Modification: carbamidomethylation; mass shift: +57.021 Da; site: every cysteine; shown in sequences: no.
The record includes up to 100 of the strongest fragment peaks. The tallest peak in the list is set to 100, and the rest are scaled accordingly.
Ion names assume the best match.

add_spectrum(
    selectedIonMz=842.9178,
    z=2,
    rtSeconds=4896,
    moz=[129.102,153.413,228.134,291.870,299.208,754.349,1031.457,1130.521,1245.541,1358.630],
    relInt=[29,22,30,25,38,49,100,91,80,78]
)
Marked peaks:
- 754.35: y8
- 1031.46: y10 +NY
- 1130.52: y11 +V
- 1245.54: y12 +D
- 1358.63: y13 +L
- 228.13: b3 +GIG
Match: GIGVLDVNYGGSTGYGR
Confidence: probable
PTMs: none; Molecular formula: C73H113N21O25; Calculated monoisotopic mass: 1683.8216 Da; Bond coverage: 6 of 16; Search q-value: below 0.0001; Measured neutral mass: 1683.821 Da; Residues whose order the peaks leave open: G1-G3, N8-Y9, G10-R17

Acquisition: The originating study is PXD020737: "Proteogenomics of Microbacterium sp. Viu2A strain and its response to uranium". Taxonomy: Microbacterium sp. Recorded for this sample: strain: Viu2A. Digestion protease: trypsin. Instrument: Q Exactive HF.